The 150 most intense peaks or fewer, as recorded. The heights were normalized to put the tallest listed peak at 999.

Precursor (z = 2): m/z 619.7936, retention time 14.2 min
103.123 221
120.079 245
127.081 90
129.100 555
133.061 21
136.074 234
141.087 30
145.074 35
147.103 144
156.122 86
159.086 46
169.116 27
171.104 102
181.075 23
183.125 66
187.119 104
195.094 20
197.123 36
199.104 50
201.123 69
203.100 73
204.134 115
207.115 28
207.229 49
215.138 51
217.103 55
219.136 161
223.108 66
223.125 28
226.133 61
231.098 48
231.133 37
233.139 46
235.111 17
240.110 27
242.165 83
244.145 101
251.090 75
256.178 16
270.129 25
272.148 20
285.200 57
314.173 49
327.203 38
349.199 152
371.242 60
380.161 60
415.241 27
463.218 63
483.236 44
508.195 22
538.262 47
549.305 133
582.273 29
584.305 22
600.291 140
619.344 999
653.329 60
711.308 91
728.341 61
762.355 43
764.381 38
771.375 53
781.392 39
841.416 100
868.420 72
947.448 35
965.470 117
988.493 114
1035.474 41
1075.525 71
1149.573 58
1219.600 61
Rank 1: YSFIQHGSDGK
Confidence in the match: 99%
Mods: none | Precursor mass error: -0.1 ppm | Explained intensity: 21% | Precursor neutral mass: 1237.573 Da
Fragment assignments: imm F 120.079 | imm Y 136.074 | y2 204.134 | y9 988.493 | y8 841.416 | y7-NH3 711.308 | y10 1075.525 | a2 223.108 | y5 463.218 | y7 728.341 | b3-H2O 380.161 | y10²⁺ 538.262 | b9 1035.474 | y6-H2O 582.273

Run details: Digestion of the proteins employed trypsin.